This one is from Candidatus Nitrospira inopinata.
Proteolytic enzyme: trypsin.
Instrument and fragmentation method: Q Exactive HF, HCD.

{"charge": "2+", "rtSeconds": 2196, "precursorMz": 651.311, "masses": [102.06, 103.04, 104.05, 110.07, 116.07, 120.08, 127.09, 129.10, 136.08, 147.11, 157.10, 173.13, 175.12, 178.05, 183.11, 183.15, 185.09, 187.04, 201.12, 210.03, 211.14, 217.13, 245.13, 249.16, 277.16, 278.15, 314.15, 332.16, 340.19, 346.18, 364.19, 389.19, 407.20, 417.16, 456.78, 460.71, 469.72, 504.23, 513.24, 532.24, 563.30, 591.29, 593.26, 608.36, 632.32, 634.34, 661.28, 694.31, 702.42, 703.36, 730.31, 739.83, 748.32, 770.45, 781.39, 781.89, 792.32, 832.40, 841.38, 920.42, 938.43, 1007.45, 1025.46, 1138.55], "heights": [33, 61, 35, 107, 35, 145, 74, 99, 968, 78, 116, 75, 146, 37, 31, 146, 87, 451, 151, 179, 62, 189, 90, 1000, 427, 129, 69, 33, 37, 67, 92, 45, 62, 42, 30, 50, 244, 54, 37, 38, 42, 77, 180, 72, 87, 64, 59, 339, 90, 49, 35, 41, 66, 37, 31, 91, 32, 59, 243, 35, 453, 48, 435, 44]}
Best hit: YLSPFTGEEMK [very high]
PTMs: none; Chemical formula: C59H88N12O19S; Bonds covered: 9 of 10; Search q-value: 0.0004; Source protein: Plastocyanin-like domain-containing protein (NITINOP_0723, A0A0S4KVS0); Protein positions: 280-290; Organism: Candidatus Nitrospira; Neutral mass: 1300.607 Da; Stretches of unproven order: G7-E8
Fragment ions: 249.16 a2, 136.08 imm(Y), 938.43 y8, 1025.46 y9, 277.16 b2, 694.31 y6, 469.72 y8++, 841.38 y7, 217.13 int(PF-CO), 593.26 y5, 201.12 int(LS), 120.08 imm(F), 278.15 y2, 157.10 int(SP-CO), 129.10 y1-H2O, 364.19 b3, 245.13 int(PF), 185.09 int(SP), 147.11 y1, 173.13 int(LS-CO), 314.15 int(SPF-H2O), 346.18 b3-H2O, 407.20 y3, 661.28 int(PFTGEE), 504.23 y9-H2O++, 460.71 y8-H2O++, 1007.45 y9-H2O, 389.19 y3-H2O, 1138.55 y10, 417.16 int(TGEE), 532.24 int(PFTGE), 513.24 y9++, 920.42 y8-H2O, 104.05 imm(M), 102.06 imm(E), 332.16 int(SPF), 183.11 int(LS-H2O)